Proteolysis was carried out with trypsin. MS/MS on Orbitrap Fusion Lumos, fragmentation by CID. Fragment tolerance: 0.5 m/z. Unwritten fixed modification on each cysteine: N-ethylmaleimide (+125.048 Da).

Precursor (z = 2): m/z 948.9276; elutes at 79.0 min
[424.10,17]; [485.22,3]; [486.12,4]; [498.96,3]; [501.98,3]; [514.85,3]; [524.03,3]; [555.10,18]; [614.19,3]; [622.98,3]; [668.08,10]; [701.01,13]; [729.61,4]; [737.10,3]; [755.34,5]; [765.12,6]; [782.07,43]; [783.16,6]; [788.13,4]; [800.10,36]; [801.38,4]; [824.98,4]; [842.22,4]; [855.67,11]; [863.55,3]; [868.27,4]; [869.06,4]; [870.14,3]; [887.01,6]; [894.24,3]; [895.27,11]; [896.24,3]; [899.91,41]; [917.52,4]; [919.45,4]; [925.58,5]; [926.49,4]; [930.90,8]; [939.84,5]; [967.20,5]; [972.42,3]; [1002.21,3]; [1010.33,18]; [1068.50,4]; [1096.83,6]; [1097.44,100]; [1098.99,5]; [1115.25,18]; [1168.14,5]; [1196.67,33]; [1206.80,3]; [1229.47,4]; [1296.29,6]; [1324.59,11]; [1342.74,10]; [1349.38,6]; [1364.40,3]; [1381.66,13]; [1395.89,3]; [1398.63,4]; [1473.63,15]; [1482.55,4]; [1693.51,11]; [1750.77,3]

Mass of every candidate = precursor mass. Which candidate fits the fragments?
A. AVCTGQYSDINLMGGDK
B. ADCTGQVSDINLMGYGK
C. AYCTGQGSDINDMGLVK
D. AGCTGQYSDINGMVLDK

B - ADCTGQVSDINLMGYGK.

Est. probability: 0.99
Fragment ions: 424.10: y4, 555.10: y5, 668.08: y6, 895.27: y8, 1010.33: y9, 1097.44: y10, 1196.67: y11, 1324.59: y12, 1381.66: y13, 1482.55: y14, 855.67: y15++, 701.01: b6, 800.10: b7, 887.01: b8, 1002.21: b9, 1115.25: b10, 1229.47: b11, 1473.63: b13, 1693.51: b15, 1750.77: b16, 765.12: y7-NH3, 1364.40: y13-NH3, 869.06: b8-H2O, 782.07: y7 or b7-H2O, 939.84: prec-H2O++, 896.24: y8 M+1